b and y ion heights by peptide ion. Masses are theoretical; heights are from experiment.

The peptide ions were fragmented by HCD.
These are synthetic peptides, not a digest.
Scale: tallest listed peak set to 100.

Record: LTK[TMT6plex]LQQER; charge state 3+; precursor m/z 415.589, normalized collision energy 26
175.119[36] <y1>
215.139[9] <b2>
280.643[5] <y4^2>
286.702[5] <b3^2>
304.162[8] <y2>
337.185[5] <y5^2>
343.244[4] <b4^2>
432.220[46] <y3>
515.814[100] <y6^2>
560.279[43] <y4>
566.338[69] <y7^2>
572.397[40] <b3>
673.363[25] <y5>
685.481[6] <b4>

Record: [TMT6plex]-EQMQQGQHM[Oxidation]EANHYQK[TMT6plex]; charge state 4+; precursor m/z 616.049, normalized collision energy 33
334.202[15] <y3^2>
376.276[35] <y1>
402.732[10] <y4^2>
468.229[10] <y9^3>
487.271[20] <b2>
495.272[10] <y6^2>
504.334[100] <y2>
559.793[10] <y7^2>
598.788[10] <b8^2>
598.933[30] <b13^3>
618.312[20] <b3>
633.311[15] <y8^2>
653.288[10] <b14^3>
667.398[55] <y3>
701.840[10] <y9^2>
736.827[10] <b10^2>
746.370[15] <b4>
772.345[10] <b11^2>
794.380[10] <y11^2>
829.367[55] <b12^2>
897.896[15] <b13^2>
1059.509[10] <b7>

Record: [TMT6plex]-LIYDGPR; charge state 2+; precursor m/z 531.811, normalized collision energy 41
175.119[23] <y1>
272.172[4] <y2>
329.193[100] <y3>
343.254[30] <b1>
444.220[1] <y4>
456.338[24] <b2>
607.283[3] <y5>
619.402[9] <b3>
720.367[5] <y6>
734.429[31] <b4>
791.450[8] <b5>